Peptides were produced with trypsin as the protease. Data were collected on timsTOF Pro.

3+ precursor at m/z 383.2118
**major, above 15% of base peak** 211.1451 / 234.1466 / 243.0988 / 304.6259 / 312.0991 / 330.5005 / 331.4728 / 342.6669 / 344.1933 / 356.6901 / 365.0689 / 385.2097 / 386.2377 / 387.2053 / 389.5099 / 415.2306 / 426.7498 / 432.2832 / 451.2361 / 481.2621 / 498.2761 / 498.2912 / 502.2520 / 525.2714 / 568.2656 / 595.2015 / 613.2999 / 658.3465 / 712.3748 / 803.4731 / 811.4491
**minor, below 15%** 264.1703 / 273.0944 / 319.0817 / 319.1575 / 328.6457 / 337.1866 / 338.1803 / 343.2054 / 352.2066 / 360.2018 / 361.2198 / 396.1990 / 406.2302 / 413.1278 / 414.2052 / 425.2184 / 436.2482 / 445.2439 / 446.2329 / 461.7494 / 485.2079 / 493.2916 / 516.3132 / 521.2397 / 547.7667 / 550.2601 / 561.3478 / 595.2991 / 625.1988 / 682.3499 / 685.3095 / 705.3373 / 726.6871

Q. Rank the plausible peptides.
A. [Gln->pyro-Glu]-QKPVVDHSVR - 99%

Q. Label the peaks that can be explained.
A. b3 at 337.1866 | y3-H2O at 343.2054 | y3-NH3 at 344.1933 | y6^2 at 356.6901 | y3 at 361.2198 | b7-H2O^2 at 385.2097 | y7^2 at 406.2302 | b4 at 436.2482 | y8-NH3^2 at 446.2329 | y4 at 498.2761 | y5-H2O at 595.2991 | y5 at 613.2999 | y6 at 712.3748 | y7 at 811.4491

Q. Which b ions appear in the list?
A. b3 and b4.

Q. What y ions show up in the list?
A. y3, y4, y5, y6 and y7.

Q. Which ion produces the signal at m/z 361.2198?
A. m/z 361.2198 corresponds to y3, i.e. the last 3 residues (SVR), charge 1+.

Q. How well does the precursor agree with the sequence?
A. Compared with the calculated m/z (383.2121), the error amounts to -0.9 ppm.